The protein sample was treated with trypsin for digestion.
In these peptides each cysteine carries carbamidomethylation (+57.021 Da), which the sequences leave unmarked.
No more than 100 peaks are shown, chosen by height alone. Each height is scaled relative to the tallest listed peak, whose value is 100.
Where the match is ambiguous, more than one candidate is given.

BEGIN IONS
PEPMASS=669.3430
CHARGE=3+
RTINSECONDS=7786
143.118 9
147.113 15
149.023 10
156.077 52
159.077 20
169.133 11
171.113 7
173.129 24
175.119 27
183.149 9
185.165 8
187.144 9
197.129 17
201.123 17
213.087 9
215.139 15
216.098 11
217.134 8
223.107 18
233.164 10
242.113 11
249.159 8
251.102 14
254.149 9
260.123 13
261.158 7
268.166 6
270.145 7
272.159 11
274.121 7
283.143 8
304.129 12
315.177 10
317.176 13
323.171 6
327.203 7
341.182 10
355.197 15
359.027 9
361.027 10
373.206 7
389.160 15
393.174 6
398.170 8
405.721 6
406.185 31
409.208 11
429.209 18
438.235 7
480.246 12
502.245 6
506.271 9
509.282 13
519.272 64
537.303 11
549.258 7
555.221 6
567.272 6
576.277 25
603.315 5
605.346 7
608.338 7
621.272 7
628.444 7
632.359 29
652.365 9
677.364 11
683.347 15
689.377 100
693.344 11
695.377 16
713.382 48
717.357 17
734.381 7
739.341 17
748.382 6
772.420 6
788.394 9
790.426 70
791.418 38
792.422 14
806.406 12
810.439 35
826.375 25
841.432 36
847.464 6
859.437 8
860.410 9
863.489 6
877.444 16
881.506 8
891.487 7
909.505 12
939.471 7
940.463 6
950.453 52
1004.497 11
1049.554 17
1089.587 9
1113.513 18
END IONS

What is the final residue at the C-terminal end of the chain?
H, histidine.

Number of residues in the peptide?
A total of 19 residues.

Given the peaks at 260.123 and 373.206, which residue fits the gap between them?
For a gap of 113.083, the match is leucine or isoleucine (L/I), with residue mass 113.084.

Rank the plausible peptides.
SATIKPDPVASLSYFSSVH 99%

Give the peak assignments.
156.077 -> y(1), 159.077 -> b(2), 242.113 -> b(3)-H2O, 254.149 -> internal ASL-H2O, 260.123 -> b(3), 268.166 -> internal PVA, 272.159 -> internal ASL, 341.182 -> internal KPD, 355.197 -> b(4)-H2O, 373.206 -> b(4), 398.170 -> internal SYF, 405.721 -> b(8)++, 409.208 -> internal PDPV, 429.209 -> y(4), 438.235 -> internal KPDP, 480.246 -> internal PDPVA, 576.277 -> y(5), 695.377 -> b(7)-H2O, 713.382 -> b(7), 739.341 -> y(6), 810.439 -> b(8), 826.375 -> y(7), 881.506 -> a(9), 891.487 -> b(9)-H2O, 909.505 -> b(9), 1049.554 -> b(11)-H2O